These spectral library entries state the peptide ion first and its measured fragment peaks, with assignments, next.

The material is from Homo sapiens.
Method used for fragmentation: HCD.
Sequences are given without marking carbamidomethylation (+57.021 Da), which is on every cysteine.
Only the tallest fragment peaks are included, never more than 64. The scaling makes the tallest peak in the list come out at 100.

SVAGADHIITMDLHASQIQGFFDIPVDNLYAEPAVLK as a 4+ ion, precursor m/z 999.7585
527.3537 (100) (y5),
890.4951 (68) (y8),
120.0806 (53) (immonium F),
727.4331 (49) (y7),
539.2808 (38) (int(PVDNL)),
169.1330 (37) (int(PV-CO)),
312.1541 (34) (int(PVD)),
426.1968 (34) (int(PVDN)),
1428.7706 (32) (y13),
260.1960 (32) (y2),
1228.0922 (30) (b23²⁺),
1023.5052 (29) (b20²⁺),
268.1648 (25) (int(PAV)),
751.3707 (25) (b8),
874.4228 (25) (b17²⁺),
994.9935 (23) (b19²⁺),
714.8873 (23) (y13²⁺),
930.9641 (21) (b18²⁺),
656.3965 (21) (y6),
865.4259 (20) (b17-H2O²⁺),
197.1277 (19) (int(PV)),
169.0967 (18) (b2-H2O),
1211.5692 (18) (b12),
864.4554 (17) (b9),
638.2885 (17) (b7),
1232.6489 (15) (y11),
1097.0386 (15) (b21²⁺),
511.2861 (15),
638.3860 (14) (y6-H2O),
177.1017 (14),
147.1124 (13) (y1),
1284.6371 (12) (b24²⁺),
129.1019 (12) (y1-H2O),
381.2479 (12) (int(PAVL)),
522.2556 (12),
359.2641 (11) (y3),
1083.5410 (11),
263.1019 (11) (int(FD)),
110.0713 (11) (immonium H),
1003.5814 (10) (y9),
409.1703 (10),
159.1124 (10) (a2),
767.3792 (10) (b15²⁺ M+1),
731.3593 (10) (b14²⁺),
230.0766 (10) (int(DN)),
631.3066 (9),
494.2605 (9),
1324.6591 (8) (b13),
343.1603 (8) (int(DNL)),
595.2483 (8),
1117.6227 (8) (y10),
381.1777 (8),
410.1663 (8),
766.8777 (8) (b15²⁺),
577.2358 (8),
379.1968 (7),
723.3723 (7) (a8),
810.3939 (7) (b16²⁺),
130.0860 (7) (y1-NH3),
1219.5823 (7) (b23-NH3²⁺),
136.0754 (7) (immonium Y),
353.2527 (7),
467.1902 (7) (int(GFFD)),
657.4122 (7)
Assignment confidence: very high

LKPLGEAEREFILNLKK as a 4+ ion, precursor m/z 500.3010
586.3370 (100) (y15³⁺),
773.9308 (67) (y13²⁺),
201.1234 (58),
183.1494 (45),
830.4732 (38) (y14²⁺),
770.3735 (33),
696.4278 (29),
242.1862 (23) (b2),
157.1336 (23),
147.1129 (21) (y1),
817.4765 (20),
211.1442 (18),
185.1287 (14),
249.1596 (14),
502.3360 (14) (y4),
599.3776 (13),
229.1185 (13),
440.2572 (12) (y15⁴⁺ M+1),
341.2184 (11) (int(ILN)),
704.3936 (11),
657.3633 (11),
635.8463 (11) (b11²⁺),
615.4170 (11) (y5),
348.7176 (10),
175.1194 (9),
603.3397 (9),
440.0047 (9) (y15⁴⁺),
843.4964 (9),
242.1503 (8),
515.2544 (8),
680.8981 (8) (y11²⁺),
571.7950 (7),
422.2517 (7),
476.2807 (7),
545.8237 (7),
580.6642 (7),
275.2077 (7) (y2),
157.0974 (7),
244.1655 (7),
491.2879 (6),
685.3610 (6),
215.1392 (6),
490.7430 (6),
228.1337 (6),
738.3420 (6),
669.3256 (6),
1029.5045 (6),
629.2883 (6),
278.1544 (6),
227.2127 (6),
593.3417 (6),
796.3890 (6),
199.1807 (6),
656.8610 (6),
589.3704 (5),
554.3010 (5),
580.3353 (5),
1272.6610 (5),
288.2032 (5),
183.1140 (5),
185.1656 (5),
745.4228 (5) (y12²⁺),
629.0367 (5) (y16³⁺),
217.1343 (5)
Assignment confidence: very high

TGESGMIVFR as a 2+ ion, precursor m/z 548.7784
136.0758 (100),
809.4328 (92) (y7),
86.0970 (80) (immonium L/I),
159.0765 (74) (b2),
173.1286 (64),
806.4756 (64),
722.4018 (55) (y6),
201.1234 (48),
672.8207 (43),
181.0972 (39),
534.3405 (37) (y4),
421.2558 (35) (y3),
102.0554 (33) (immonium E),
288.1189 (28) (b3),
938.4783 (25) (y8),
175.1191 (23) (y1),
131.0816 (22) (a2),
995.4988 (22) (y9),
292.1292 (19),
665.3824 (18) (y5),
187.0714 (17) (int(GE)),
322.1872 (17) (y2),
147.1127 (17),
84.0450 (16) (immonium E-H2O),
878.4384 (16),
129.1024 (16),
917.5090 (14),
120.0810 (13) (immonium F),
275.1027 (12),
110.0717 (12),
508.2520 (11),
255.1449 (11),
84.0814 (10),
472.2887 (10),
272.1715 (9),
624.2953 (9),
722.8500 (9),
274.1022 (9) (int(GES)),
448.8854 (8),
101.0714 (8),
104.0533 (8) (immonium M),
1015.4973 (8),
185.1650 (8),
423.2588 (7),
375.1500 (7) (b4),
270.1088 (7) (b3-H2O),
650.3897 (7),
198.0334 (7),
742.4559 (7),
715.3776 (7),
449.2189 (7),
458.7656 (7),
531.7860 (7),
539.7695 (7) (prec-H2O²⁺),
147.0439 (7),
217.0817 (7) (int(ES)),
540.2778 (6),
130.0867 (6),
311.1339 (6),
260.1964 (6),
199.1076 (6),
384.2231 (6),
671.4208 (6),
187.1446 (5)
Assignment confidence: very high

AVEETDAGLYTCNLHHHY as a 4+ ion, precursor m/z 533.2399
136.0755 (100) (immonium Y),
143.1177 (90) (a2),
110.0714 (55) (immonium H),
541.2344 (44) (y8²⁺),
622.7660 (43) (y9²⁺),
171.1125 (37) (b2),
319.1396 (33) (y2),
275.1245 (23) (int(HH)),
456.1998 (22) (y3),
593.2567 (16) (y4),
490.7108 (15) (y7²⁺),
241.0813 (15) (int(EE-H2O)),
192.1018 (14),
237.1209 (13) (int(YT-CO)),
259.0917 (13) (int(EE)),
133.0428 (13) (immonium C(cam)),
129.1021 (12),
980.4155 (11) (y7),
645.2693 (11) (b6),
708.3195 (11) (y11²⁺ M+1),
195.0752 (11),
1081.4611 (10) (y8),
120.0807 (10),
231.0967 (10) (int(ET)),
217.0820 (9) (int(TD)),
439.1435 (9),
613.7601 (9) (y9-H2O²⁺),
457.1475 (9),
773.3226 (8) (b8),
518.2328 (8),
626.2795 (8),
707.8184 (8) (y11²⁺),
342.1279 (8),
300.1541 (8) (b3),
249.1593 (8),
499.1653 (8),
820.3813 (8) (y6),
213.0868 (7) (int(ET-H2O)),
129.0657 (7) (int(AG)),
679.3116 (7) (y10²⁺),
429.1968 (7) (b4),
262.0854 (6) (int(TC)),
272.1724 (6),
459.7020 (6),
475.1623 (6) (int(EETD)),
743.3347 (6) (y12²⁺),
119.0817 (6),
763.3307 (6),
706.3348 (6) (y5),
789.3315 (6),
627.2604 (6) (b6-H2O),
275.0808 (6) (int(CN)),
265.1180 (6) (int(YT)),
119.0488 (6),
755.3192 (6) (b8-H2O),
324.1186 (5),
167.0809 (5),
670.2955 (5),
244.0922 (5) (int(DAG)),
926.3912 (5),
175.1187 (5),
301.1281 (5) (y2-H2O),
229.1177 (5) (int(VE)),
258.0987 (5)
Assignment confidence: very high